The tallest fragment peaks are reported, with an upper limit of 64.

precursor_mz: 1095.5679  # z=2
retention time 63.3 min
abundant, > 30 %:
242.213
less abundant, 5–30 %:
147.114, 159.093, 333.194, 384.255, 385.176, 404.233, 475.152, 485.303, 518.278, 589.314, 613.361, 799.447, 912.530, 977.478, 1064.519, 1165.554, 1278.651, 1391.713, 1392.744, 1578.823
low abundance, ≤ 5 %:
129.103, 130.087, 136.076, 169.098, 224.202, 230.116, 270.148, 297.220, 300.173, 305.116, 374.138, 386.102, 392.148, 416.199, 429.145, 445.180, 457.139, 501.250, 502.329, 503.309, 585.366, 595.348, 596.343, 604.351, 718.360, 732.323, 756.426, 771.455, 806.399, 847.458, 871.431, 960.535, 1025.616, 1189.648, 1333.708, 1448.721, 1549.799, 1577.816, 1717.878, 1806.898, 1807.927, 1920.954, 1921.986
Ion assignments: 147.11 is y1, 333.19 is y2, 404.23 is y3, 518.28 is y4, 589.31 is y5, 718.36 is y6, 977.48 is y9, 1064.52 is y10, 1165.55 is y11, 1278.65 is y12, 1391.71 is y13, 1577.82 is y14, 1806.90 is y16, 1920.95 is y17, 912.53 is b7, 1025.62 is b8, 129.10 is y1-H2O, 130.09 is y1-NH3, 501.25 is y4-NH3, 595.35 is b5-H2O, 416.20 is internal TQW, 159.09 is imm. W, 1578.82 is y14 isotope
Candidate sequences:
  RINTQWLLTSGTTEANAWK	firm
Formula: C97H152N28O30
Error: -0.8 ppm
Intensity explained: 33%
Bond coverage: 14 of 18
Source protein: Streptavidin (P22629)
Protein's organism: Streptomyces avidinii
Cleavage: one end was not made by the enzyme

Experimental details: Sample from Mus musculus. The sample: strain: HEK293T; material: immunoprecipitate from cells. The sample was digested using trypsin. The mass spectrometer used was Orbitrap Fusion Lumos, with HCD as the fragmentation method.